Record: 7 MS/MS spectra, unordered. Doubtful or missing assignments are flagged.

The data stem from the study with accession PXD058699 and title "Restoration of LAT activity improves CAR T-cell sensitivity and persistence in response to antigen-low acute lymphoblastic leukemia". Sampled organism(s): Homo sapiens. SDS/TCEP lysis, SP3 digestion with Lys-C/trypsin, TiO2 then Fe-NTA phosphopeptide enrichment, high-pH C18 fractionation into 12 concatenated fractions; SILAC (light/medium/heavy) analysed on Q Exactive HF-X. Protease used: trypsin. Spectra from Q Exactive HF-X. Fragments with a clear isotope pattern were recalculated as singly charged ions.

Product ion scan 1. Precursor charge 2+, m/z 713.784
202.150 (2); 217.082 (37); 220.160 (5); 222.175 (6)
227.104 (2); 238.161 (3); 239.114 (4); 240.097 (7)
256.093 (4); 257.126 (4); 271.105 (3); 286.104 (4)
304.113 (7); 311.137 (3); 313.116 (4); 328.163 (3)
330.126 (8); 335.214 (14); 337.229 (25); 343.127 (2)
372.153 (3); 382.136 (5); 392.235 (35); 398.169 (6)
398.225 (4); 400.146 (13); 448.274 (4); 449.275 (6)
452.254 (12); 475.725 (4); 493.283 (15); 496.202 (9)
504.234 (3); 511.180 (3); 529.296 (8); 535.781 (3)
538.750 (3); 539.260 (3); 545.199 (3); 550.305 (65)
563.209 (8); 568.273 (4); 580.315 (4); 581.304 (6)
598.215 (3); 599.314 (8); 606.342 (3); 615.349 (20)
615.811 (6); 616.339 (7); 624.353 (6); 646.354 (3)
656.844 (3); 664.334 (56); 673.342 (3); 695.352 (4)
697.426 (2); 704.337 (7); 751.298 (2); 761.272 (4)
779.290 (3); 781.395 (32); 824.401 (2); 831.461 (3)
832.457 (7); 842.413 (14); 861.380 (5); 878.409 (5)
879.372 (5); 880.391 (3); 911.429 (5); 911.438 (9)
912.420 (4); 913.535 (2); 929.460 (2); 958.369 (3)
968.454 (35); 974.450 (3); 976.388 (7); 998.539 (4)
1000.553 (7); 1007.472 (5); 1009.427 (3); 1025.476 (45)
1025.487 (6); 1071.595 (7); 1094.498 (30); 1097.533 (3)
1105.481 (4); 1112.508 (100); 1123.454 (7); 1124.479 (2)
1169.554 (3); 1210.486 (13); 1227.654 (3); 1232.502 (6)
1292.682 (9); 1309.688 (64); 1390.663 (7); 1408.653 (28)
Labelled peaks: y2+ +GR(+6) 238.16, y3+ +P 335.21, y4+ +G 392.24, y5+ +T 493.28, y6+ +G 550.31, y8+ +EY 842.41, y11+ +GGS(ph) 1123.45, y12+ +S 1210.49, b2+ +SE 217.08, b3+ +S 304.11, y7-H2O+ 695.35, y8-H2O+ 824.40, y9-H3PO4+ 911.43, y9-H2O++ 496.20, y10-H3PO4+ 968.45, y11-H3PO4+ 1025.48, y12-H3PO4+ 1112.51, b3-H2O+ 286.10, b4-H2O+ 343.13, b5-H2O+ 400.15, b8-H3PO4+ 779.29, y9-H3PO4+ iso1 912.42
Candidates: {"SESGGS(ph)EYGTGPGR(+6)": "99%"}
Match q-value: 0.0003
Precursor neutral mass: 1425.553 Da
Order taken from the database: S1-E2, G4-S6, E7-Y8, G13-R14

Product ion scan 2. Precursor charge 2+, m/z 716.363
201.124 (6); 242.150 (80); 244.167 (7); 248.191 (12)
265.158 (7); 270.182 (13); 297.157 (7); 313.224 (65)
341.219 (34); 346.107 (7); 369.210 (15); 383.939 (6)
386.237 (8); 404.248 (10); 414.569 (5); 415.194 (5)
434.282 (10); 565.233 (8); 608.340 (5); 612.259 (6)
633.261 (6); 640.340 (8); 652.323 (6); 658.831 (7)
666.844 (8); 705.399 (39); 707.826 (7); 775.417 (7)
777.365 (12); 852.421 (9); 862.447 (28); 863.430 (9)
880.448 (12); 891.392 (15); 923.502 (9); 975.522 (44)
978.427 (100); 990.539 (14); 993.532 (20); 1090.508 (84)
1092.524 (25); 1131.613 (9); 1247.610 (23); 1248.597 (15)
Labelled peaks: y2+ +PK(+4) 248.19, y3+ +S(ph) 415.19, y7+ 891.39, y8+ +S 978.43, y11+ +GVI 1247.61, b3+ +ALG 242.15, b4+ +V 341.22, y4-H3PO4+ 404.25, y8-H3PO4+ 880.45, y9-H3PO4+ 993.53, a4+ 313.22, int. IS 201.12, int. LGV 270.18, y11+ iso1 1248.60
Candidates: {"ALGVISNFQSS(ph)PK(+4)": "95%", "ALGVISNFQS(ph)SPK(+4)": "5%"}
Positional isomers that this scan does not fully resolve.
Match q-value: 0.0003
Precursor neutral mass: 1430.711 Da
Order taken from the database: A1-L2, N7-S10, P12-K13

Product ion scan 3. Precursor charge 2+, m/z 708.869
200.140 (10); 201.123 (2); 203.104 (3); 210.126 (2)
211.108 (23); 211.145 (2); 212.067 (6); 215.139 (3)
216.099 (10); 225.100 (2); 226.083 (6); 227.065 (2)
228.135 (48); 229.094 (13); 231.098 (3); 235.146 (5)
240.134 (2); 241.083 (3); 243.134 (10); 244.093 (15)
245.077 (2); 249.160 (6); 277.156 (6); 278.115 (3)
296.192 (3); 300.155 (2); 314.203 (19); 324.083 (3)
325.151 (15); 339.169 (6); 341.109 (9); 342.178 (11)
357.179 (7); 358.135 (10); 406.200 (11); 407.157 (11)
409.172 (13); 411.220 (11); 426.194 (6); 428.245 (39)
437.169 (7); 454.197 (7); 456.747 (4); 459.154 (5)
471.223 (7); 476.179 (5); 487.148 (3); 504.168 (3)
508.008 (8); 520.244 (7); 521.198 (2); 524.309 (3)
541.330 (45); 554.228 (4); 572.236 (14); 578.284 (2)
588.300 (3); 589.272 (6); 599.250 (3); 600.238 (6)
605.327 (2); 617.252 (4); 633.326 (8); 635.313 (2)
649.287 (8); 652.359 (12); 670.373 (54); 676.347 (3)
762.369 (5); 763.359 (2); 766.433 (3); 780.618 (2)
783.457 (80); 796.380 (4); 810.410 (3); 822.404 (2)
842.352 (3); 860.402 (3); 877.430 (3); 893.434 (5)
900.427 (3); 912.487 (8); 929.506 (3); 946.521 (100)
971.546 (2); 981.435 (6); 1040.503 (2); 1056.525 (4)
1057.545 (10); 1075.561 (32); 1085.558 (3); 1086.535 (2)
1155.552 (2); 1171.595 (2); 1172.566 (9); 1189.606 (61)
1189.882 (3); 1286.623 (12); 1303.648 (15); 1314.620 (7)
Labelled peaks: y2+ +YK(+4) 314.20, y3+ +N 428.25, y4+ +L 541.33, y5+ +E 670.37, y6+ +L 783.46, y7+ +Y 946.52, y8+ +E 1075.56, y9+ +N 1189.61, y10+ +N 1303.65, b2+ +LN 228.14, b3+ +N 342.18, b4+ +E 471.22, y2-H2O+ 296.19, y3-NH3+ 411.22, y5-H2O+ 652.36, y6-NH3+ 766.43, y8-H2O+ 1057.55, y9-H2O+ 1171.60, y10-NH3+ 1286.62, b2-H2O+ 210.13, b2-NH3+ 211.11, b3-NH3+ 325.15, b4-NH3+ 454.20, b5-NH3+ 617.25, a2+ 200.14, int. LE-CO 215.14, int. NE-CO 216.10, int. NE-H2O 226.08, int. NN 229.09, int. LE 243.13, int. NE 244.09, int. YL-CO 249.16, int. YL 277.16, int. NY 278.12, int. ELN-H2O 339.17, int. ELN 357.18, int. NNE 358.14, int. EYL 406.20, int. NEY 407.16, int. NEYL 520.24, int. NNEY 521.20
Candidates: {"LNNEYLELNYK(+4)": "99%"}
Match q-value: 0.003
Precursor neutral mass: 1415.723 Da
Order taken from the database: Y10-K11

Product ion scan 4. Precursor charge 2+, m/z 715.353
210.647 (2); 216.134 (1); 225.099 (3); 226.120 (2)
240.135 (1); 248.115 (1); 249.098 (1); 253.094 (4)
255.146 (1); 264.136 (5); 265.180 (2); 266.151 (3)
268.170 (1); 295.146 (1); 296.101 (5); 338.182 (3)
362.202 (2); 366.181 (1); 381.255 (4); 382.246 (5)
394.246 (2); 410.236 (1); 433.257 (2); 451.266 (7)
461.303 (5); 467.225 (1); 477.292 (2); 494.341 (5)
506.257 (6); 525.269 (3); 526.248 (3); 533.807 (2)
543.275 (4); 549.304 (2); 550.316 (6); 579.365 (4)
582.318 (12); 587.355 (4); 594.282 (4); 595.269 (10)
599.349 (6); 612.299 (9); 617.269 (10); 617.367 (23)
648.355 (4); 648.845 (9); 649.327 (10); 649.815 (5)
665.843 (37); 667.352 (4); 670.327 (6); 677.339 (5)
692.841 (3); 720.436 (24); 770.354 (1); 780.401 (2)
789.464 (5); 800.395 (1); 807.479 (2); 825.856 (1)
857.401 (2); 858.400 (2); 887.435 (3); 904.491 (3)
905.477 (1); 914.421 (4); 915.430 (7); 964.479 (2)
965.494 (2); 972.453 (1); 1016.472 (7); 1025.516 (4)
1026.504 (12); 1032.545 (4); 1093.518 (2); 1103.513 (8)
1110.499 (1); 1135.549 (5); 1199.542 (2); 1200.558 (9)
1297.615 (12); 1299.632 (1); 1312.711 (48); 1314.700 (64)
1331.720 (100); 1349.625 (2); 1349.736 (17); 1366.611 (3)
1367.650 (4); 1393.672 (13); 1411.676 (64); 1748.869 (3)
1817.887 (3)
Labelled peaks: y2+ +SR(+6) 268.17, y3+ +L 381.26, y4+ +I 494.34, y6+ +PE 720.44, y7+ +S(ph) 887.44, b4+ 543.28, y7-H3PO4+ 789.46, y8-H3PO4+ 904.49, y9-H3PO4++ 533.81, b2-H2O+ 248.12, b2-NH3+ 249.10, b3-H2O+ 410.24, b4-H2O+ 525.27, b4-NH3+ 526.25, b5-H3PO4+ 612.30
Candidates: {"QHR(+6)DS(ph)PEILSR(+6)": "90%"}
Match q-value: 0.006
Precursor neutral mass: 1428.691 Da
Order taken from the database: Q1-D4, P6-E7, S10-R11

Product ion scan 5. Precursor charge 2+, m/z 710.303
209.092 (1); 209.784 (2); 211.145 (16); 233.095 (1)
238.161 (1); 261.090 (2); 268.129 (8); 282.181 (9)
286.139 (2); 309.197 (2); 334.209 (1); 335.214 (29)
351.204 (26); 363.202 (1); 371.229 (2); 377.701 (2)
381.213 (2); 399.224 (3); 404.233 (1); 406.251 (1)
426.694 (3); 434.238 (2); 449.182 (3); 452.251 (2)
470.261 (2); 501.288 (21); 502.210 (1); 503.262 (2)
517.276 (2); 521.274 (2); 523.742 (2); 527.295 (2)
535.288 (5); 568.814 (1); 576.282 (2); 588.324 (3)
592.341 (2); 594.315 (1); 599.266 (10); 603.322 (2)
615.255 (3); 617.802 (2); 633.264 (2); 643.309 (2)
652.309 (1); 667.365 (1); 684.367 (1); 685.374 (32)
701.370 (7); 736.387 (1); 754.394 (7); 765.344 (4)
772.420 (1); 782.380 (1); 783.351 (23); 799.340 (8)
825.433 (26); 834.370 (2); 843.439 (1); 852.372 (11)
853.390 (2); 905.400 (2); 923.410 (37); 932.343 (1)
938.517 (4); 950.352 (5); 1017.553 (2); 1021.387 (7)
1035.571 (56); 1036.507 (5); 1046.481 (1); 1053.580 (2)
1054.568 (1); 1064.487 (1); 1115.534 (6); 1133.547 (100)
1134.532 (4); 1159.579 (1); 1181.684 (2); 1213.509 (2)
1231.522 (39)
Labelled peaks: y2+ +GR(+6) 238.16, y3+ +P 335.21, y4+ +S(ph) 502.21, y5+ +P 599.27, y7+ +PS 783.35, y8+ +S(ph) 950.35, y9+ +A 1021.39, y11+ +PL 1231.52, b3+ +STP 286.14, b4+ +L 399.22, b5+ +A 470.26, y4-H3PO4+ 404.23, y5-H3PO4+ 501.29, y6-H3PO4+ 588.32, y7-H3PO4+ 685.37, y7-H2O+ 765.34, y8-H3PO4+ 852.37, y8-H2O+ 932.34, y8-H3PO4++ 426.69, y9-H3PO4+ 923.41, y11-H3PO4+ 1133.55, y11-H2O+ 1213.51, y12-H3PO4++ 617.80, b3-H2O+ 268.13, b4-H2O+ 381.21, b5-H2O+ 452.25, a4+ 371.23, int. PL 211.15, int. PLA 282.18, int. PLAS(ph) 449.18, int. PLAS(ph)PS 633.26, y11-H3PO4+ iso1 1134.53
Candidates: {"STPLAS(ph)PSPS(ph)PGR(+6)": "99%"}
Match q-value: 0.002
Precursor neutral mass: 1418.591 Da
Order taken from the database: S1-T2, P7-S8, G12-R13

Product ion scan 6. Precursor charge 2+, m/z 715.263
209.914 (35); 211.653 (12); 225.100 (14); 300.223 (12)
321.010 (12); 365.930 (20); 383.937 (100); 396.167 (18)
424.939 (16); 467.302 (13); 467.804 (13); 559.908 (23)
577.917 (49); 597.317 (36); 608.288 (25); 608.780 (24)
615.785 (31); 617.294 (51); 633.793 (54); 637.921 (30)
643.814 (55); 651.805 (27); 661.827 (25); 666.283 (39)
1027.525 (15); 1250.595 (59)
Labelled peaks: y5+ 597.32, b2+ +HS 225.10, p-H3PO4++ 666.28
Candidates: {"HSHS(ph)HS(ph)PMSTR(+6)": "40%", "HS(ph)HSHS(ph)PMSTR(+6)": "15%", "anything else": "45%"}
Positional isomers that this scan does not fully resolve.
Precursor neutral mass: 1428.511 Da

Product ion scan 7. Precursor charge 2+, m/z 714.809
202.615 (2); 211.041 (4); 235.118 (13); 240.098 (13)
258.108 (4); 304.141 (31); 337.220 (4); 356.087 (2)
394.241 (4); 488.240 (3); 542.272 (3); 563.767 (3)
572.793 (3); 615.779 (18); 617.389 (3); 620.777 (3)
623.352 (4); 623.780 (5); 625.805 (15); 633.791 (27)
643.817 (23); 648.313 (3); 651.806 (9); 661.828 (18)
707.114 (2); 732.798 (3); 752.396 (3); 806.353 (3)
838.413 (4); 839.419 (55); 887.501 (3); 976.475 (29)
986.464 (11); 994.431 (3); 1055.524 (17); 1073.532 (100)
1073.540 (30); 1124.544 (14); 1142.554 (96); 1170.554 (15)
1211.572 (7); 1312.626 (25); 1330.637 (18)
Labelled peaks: y2+ +WK(+4) 337.22, y3+ +G 394.24, y5+ +TQ 623.35, y6+ +E 752.40, y7+ +S 839.42, y8+ +H 976.48, y9+ +P 1073.53, y10++ +S(ph) 620.78, b3+ +TSS(ph) 356.09, y9-H2O+ 1055.52, y10-H3PO4+ 1142.55, b3-H3PO4+ 258.11, b10-H3PO4+ 994.43, int. PH 235.12
Candidates: {"TSS(ph)PHSETQGWK(+4)": "90%"}
Precursor neutral mass: 1427.603 Da
Order taken from the database: T1-S2, T8-Q9, W11-K12